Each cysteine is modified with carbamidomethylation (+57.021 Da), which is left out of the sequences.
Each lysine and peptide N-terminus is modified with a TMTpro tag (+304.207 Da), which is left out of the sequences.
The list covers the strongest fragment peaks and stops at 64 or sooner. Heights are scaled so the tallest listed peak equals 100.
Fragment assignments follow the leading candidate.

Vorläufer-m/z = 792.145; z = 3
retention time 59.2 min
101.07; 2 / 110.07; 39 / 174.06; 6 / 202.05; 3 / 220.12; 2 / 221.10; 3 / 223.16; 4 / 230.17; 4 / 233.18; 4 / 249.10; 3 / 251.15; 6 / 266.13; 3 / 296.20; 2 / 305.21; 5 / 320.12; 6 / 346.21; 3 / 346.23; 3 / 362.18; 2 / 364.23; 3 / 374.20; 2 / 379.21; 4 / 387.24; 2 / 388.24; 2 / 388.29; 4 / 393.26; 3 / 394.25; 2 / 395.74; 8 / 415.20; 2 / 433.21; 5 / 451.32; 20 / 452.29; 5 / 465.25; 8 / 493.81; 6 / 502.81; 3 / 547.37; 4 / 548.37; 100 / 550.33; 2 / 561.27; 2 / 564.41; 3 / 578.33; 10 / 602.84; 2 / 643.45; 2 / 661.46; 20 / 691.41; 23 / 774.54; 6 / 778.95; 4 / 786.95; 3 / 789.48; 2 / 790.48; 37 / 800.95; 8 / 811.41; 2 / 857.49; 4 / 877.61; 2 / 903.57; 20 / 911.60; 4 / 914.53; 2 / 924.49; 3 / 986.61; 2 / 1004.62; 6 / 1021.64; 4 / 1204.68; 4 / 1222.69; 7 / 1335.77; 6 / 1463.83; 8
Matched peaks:
y1 +K: 451.32
y2 +P: 548.37
y3 +I: 661.46
y4 +L: 774.54
y5 +H: 911.60
b1 +C: 465.25
b2 +I: 578.33
b3 +L: 691.41
b4 +V: 790.48
b5 +I: 903.57
b6 +T: 1004.62
b7 +W(diox): 1222.69
b8 +I: 1335.77
b9 +Q: 1463.83
b10++ +H: 800.95
b11++ +L: 857.49
y3-H2O: 643.45
b6-H2O: 986.61
b7-H2O: 1204.68
a2: 550.33
internal-HL-CO: 223.16
internal-HL: 251.15
internal-QH: 266.13
internal-TW(diox): 320.12
internal-HLI: 364.23
internal-IQH: 379.21
internal-ITW(diox)-H2O: 415.20
internal-ITW(diox): 433.21
internal-TW(diox)IQ: 561.27
Imm-Q: 101.07
Imm-H: 110.07
tag ion: 305.21
Best match: CILVITW(diox)IQHLIPK 0.90
Chemical formula: C99[13C]14H186N22[15N]4O26S
Theoretical neutral mass: 2373.4103 Da
Share of listed intensity explained: 79%
Bond coverage: 13 of 13
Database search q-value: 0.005
Protein: Proteasome activator complex subunit 2 (PSME2, Q9UL46)
Organism: Homo sapiens
Observed mass: 2373.413 Da

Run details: The sample analysed here came from Homo sapiens. Thermal proteome profiling of 20 childhood B cell precursor acute lymphoblastic leukemia cell lines was used to detect functional proteoform groups from peptide melting curves and to link proteoform thermal stability to drug sensitivity. Each TMTpro 16-plex set combines eight heating temperatures (41–63 °C) of two cell lines and was deeply fractionated by HiRIEF before LC-MS/MS. Sample details: material: cells; health: childhood B cell precursor acute lymphoblastic leukemia; extract: soluble protein after heat treatment; fraction: 56. The proteins underwent trypsin digestion. The mass spectrometer used was Q Exactive HF, with HCD as the fragmentation method.